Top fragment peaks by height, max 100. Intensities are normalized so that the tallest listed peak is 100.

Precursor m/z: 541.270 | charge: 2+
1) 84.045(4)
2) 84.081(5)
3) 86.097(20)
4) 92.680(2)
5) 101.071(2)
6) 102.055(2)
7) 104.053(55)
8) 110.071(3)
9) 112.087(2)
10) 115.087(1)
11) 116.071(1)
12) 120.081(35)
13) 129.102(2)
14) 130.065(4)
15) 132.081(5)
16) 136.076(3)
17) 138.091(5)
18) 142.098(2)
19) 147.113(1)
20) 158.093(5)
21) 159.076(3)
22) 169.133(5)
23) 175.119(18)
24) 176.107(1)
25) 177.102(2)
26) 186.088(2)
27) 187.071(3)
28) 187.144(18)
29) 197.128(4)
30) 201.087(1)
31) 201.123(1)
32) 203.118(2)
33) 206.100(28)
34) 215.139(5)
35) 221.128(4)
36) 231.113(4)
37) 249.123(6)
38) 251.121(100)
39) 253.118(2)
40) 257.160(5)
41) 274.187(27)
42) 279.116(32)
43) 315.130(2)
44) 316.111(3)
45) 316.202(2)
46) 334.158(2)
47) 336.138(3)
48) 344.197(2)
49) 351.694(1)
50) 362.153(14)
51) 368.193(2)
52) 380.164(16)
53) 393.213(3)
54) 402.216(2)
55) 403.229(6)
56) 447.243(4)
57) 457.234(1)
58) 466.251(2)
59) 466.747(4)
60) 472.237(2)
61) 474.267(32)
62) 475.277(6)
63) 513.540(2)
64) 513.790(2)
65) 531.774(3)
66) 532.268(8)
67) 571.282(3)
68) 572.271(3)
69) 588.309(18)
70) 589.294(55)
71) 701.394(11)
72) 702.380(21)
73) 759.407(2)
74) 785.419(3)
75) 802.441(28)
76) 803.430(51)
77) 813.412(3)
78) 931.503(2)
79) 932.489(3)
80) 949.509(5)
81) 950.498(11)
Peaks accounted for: 84.045 is E-H2O immonium; 86.097 is L/I immonium; 102.055 is E immonium; 104.053 is M immonium; 112.087 is R-NH3 immonium; 120.081 is F immonium; 158.093 is y(1)-NH3; 159.076 is int. N[+0.9840]A-CO; 175.119 is y(1); 187.071 is int. N[+0.9840]A; 187.144 is int. TI-CO; 197.128 is int. TI-H2O; 201.087 is int. AE; 215.139 is int. TI; 221.128 is int. FT-CO; 231.113 is int. FT-H2O; 249.123 is int. FT; 251.121 is a(2); 257.160 is y(2)-NH3; 274.187 is y(2); 279.116 is b(2); 351.694 is y(6)++; 362.153 is b(3)-H2O; 380.164 is b(3); 393.213 is y(7)-H2O++; 402.216 is y(7)++; 403.229 is y(3); 466.747 is y(8)-H2O++; 474.267 is y(4); 532.268 is precursor-H2O++; 571.282 is y(5)-H2O; 572.271 is y(5)-NH3; 589.294 is y(5); 702.380 is y(6); 785.419 is y(7)-H2O; 803.430 is y(7); 932.489 is y(8)-H2O; 950.498 is y(8)
Best hit: MFTIN[+0.9840]AEVR
Estimated confidence: 99%
Formula: C47H76N12O15S | Calculated monoisotopic mass: 1080.5274 Da | Cleavages seen: 8 of 8 | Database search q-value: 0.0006 | Neutral mass: 1080.525 Da | Residues the ladder does not order: none

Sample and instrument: Conditions of this sample: method: data-dependent acquisition. Protein digestion was performed with trypsin. Fragmentation was done with HCD.